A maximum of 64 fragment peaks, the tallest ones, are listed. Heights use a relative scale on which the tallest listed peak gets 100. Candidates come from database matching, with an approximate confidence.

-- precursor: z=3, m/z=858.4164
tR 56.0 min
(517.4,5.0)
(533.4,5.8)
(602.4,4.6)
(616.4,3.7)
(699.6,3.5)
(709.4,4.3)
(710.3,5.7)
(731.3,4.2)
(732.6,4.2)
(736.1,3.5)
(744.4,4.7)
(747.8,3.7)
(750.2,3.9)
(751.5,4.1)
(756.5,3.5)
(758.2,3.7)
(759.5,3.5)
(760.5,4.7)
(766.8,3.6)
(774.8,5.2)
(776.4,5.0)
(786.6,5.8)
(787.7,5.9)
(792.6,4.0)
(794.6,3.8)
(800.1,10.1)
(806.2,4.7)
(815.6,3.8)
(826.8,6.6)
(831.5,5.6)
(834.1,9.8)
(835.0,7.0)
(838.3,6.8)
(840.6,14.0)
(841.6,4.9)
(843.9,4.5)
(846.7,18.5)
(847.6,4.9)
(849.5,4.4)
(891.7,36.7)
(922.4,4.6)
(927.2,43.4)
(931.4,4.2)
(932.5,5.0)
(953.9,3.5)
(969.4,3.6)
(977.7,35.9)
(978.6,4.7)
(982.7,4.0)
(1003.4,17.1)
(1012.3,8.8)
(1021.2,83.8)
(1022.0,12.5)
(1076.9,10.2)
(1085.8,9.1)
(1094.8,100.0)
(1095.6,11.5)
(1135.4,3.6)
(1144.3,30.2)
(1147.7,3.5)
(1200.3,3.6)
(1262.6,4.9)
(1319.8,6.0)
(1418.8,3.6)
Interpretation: ASQVFSTADDNQSAVTIHVLQGER - very likely
Modifications: none
Formula: C108H173N33O40
Precursor error: -9.5 ppm
Explained intensity: 57%
Precursor neutral mass: 2572.227 Da
Stretches of unproven order: A1-Q3, N11-I17, H18-R24
Peak assignments:
838.3,y7
776.4,y14²⁺
834.1,y15²⁺
891.7,y16²⁺
927.2,y17²⁺
977.7,y18²⁺
1021.2,y19²⁺
1094.8,y20²⁺
1144.3,y21²⁺
800.1,y22-H2O³⁺ or y22-NH3³⁺
1012.3,y19-H2O²⁺ or y19-NH3²⁺
1085.8,y20-H2O²⁺ or y20-NH3²⁺

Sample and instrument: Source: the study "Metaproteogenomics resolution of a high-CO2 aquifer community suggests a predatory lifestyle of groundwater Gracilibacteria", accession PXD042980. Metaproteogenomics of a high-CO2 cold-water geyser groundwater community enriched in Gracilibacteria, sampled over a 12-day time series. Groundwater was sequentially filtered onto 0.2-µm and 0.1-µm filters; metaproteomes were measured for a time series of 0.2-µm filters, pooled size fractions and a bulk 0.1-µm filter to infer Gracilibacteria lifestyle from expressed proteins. Filter protein extraction (SDS, sonication, TCA precipitation), SDS-PAGE with ten gel slices per lane, in-gel trypsin digestion; C18 nanoLC (82 min gradient) on LTQ Orbitrap Elite, CID top 20 DDA. The sample: organism: groundwater microbial community; material: filtered groundwater biomass; setting: high-CO2 cold-water geyser groundwater; extract: SDS protein extract, in-gel tryptic digest. Proteins were cut into peptides with trypsin. Measured on LTQ Orbitrap Elite (CID). Low-resolution MS/MS; allow 0.5 m/z on fragment masses.